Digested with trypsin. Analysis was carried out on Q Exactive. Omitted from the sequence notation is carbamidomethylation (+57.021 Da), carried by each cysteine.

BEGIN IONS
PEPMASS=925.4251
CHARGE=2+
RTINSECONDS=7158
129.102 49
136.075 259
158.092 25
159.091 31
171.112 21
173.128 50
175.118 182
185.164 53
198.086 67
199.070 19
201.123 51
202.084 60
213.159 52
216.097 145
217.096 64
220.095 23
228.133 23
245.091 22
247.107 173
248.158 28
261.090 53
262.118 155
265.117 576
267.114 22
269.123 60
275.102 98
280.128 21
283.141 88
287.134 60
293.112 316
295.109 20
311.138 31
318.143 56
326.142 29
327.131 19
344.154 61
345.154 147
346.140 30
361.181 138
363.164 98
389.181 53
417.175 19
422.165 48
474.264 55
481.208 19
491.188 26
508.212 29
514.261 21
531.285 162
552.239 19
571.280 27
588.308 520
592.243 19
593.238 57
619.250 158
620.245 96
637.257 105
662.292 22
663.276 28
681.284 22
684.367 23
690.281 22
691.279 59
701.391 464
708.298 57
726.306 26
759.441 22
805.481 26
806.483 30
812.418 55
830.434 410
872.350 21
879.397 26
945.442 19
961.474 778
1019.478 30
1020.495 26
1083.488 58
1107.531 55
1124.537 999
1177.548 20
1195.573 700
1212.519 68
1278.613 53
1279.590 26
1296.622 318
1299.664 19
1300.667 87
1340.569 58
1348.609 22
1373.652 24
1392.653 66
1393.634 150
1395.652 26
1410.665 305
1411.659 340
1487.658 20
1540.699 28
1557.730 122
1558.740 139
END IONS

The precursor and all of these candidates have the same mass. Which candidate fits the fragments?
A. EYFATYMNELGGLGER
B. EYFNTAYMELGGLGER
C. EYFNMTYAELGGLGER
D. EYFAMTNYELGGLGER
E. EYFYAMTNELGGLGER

Best fit: B

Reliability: near certain
Peak labels: y10 (1124.537) | y9 (961.474) | y11 (1195.573) | a2 (265.117) | y6 (588.308) | y7 (701.391) | y8 (830.434) | y13 isotope (1411.659) | y12 (1296.622) | b2 (293.112) | y13 (1410.665) | imm. Y (136.075) | y1 (175.118) | y5 (531.285) | int(FN) (262.118) | y13-NH3 (1393.634) | int(FNT-H2O) (345.154) | int(NT) (216.097) | y14 isotope (1558.740) | y3 (361.181) | y14 (1557.730) | b5-H2O (637.257) | int(FNT) (363.164) | b2-H2O (275.102) | int(YF-CO) (283.141) | int(NT-H2O) (198.086) | y13-H2O (1392.653) | y3-NH3 (344.154) | y2-NH3 (287.134) | b6-H2O (708.298) | y4 (474.264) | y8-H2O (812.418) | y12-H2O (1278.613) | int(ME) (261.090) | b3-H2O (422.165) | int(YF) (311.138) | y14-NH3 (1540.699) | y6-NH3 (571.280) | b6 (726.306) | y12-NH3 (1279.590) | y1-NH3 (158.092) | int(LGG) (228.133) | y7-NH3 (684.367) | int(YM-CO) (267.114) | y5-NH3 (514.261) | b7-NH3 (872.350) | int(LG) (171.112) | int(YM) (295.109)